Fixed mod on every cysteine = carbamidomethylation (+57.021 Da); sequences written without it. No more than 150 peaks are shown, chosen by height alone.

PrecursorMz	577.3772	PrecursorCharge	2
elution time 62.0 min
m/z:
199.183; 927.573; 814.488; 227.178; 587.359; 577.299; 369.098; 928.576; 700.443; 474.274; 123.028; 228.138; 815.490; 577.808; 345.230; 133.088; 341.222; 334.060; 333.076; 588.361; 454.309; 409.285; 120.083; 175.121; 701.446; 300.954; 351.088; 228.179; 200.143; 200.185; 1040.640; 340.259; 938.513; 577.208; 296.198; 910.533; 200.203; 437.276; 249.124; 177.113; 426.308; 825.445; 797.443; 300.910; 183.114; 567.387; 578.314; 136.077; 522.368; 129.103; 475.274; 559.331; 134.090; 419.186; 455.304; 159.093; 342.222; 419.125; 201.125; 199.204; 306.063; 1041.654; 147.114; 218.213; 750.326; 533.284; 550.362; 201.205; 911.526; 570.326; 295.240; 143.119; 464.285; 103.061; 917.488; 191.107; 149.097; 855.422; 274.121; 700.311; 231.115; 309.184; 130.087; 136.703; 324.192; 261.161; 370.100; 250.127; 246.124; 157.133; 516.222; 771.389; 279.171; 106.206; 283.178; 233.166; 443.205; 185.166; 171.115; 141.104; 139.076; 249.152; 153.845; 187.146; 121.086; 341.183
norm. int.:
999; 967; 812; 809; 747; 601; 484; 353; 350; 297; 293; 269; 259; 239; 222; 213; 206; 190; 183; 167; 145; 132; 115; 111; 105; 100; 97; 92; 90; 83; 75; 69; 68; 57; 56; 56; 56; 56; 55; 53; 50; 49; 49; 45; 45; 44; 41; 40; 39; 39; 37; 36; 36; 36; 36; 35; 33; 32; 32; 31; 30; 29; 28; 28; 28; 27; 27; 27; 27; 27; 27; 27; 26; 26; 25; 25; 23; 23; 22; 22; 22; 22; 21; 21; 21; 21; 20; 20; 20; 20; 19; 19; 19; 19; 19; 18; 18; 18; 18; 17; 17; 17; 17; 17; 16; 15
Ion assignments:
  143.119 internal-GI-CO
  171.115 internal-GI
  175.121 y1
  199.183 a2
  200.143 internal-LN-CO
  200.185 a2 isotope
  227.178 b2
  228.138 internal-LN
  228.179 b2 isotope
  340.259 b3
  341.222 internal-LLN
  342.222 internal-LLN isotope
  345.230 y3
  437.276 b4-NH3
  454.309 b4
  464.285 y8^2
  474.274 y4
  475.274 y4 isotope
  550.362 b5-NH3
  567.387 b5
  570.326 y5-NH3
  587.359 y5
  588.361 y5 isotope
  700.443 y6
  701.446 y6 isotope
  814.488 y7
  815.490 y7 isotope
  910.533 y8-NH3
  927.573 y8
  928.576 y8 isotope
  1040.640 y9
Best match: LLLNIIEGIR (0.99)
Elemental formula: C53H96N14O14 | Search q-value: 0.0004 | Stretches of unproven order: G8-I9

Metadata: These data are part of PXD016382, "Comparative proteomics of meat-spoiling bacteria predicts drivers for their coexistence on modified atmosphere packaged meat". Recorded for this sample: material: bacterial cells; medium: meat simulation medium; time: exponential growth phase. Proteolytic enzyme: trypsin. Spectra from Q Exactive HF-X, fragmentation method HCD.